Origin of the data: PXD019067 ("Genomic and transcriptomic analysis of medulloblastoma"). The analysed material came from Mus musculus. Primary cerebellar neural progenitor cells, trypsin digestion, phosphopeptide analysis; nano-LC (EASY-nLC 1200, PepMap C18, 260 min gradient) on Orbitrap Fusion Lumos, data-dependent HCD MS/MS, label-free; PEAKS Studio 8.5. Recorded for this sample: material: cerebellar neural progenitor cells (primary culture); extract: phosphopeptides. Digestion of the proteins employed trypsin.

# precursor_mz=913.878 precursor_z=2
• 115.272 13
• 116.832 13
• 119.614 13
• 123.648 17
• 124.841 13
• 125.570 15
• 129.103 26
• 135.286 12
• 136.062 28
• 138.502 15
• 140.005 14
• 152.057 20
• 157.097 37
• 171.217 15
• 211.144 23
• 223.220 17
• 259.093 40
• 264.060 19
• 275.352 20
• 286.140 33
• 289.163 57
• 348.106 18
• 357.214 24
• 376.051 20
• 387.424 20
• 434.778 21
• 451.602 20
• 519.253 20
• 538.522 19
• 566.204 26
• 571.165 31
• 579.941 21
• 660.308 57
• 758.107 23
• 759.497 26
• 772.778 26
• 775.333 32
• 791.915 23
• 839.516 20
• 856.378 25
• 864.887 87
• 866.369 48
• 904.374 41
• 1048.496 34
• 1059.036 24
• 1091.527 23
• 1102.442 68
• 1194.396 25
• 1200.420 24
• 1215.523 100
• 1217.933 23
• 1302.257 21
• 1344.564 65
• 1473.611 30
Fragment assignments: 129.103 (a2+), 157.097 (b2+), 259.093 (int EE), 286.140 (int GVE), 289.163 (y2+), 660.308 (y5+), 775.333 (y6+), 864.887 (precursor-H3PO4++), 904.374 (y7+), 1102.442 (y9-H3PO4+), 1200.420 (y9+), 1215.523 (y10-H3PO4+), 1344.564 (y11-H3PO4+), 1473.611 (y12-H3PO4+)
Call: VGVEELS[Phospho]EEDQNENR - confident
PTMs: phosphorylation on S7 | Calculated monoisotopic mass: 1825.7367 Da | Share of listed intensity explained: 45% | Bond coverage: 6 of 14 | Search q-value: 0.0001 | Organism: Mus musculus | Measured neutral mass: 1825.741 Da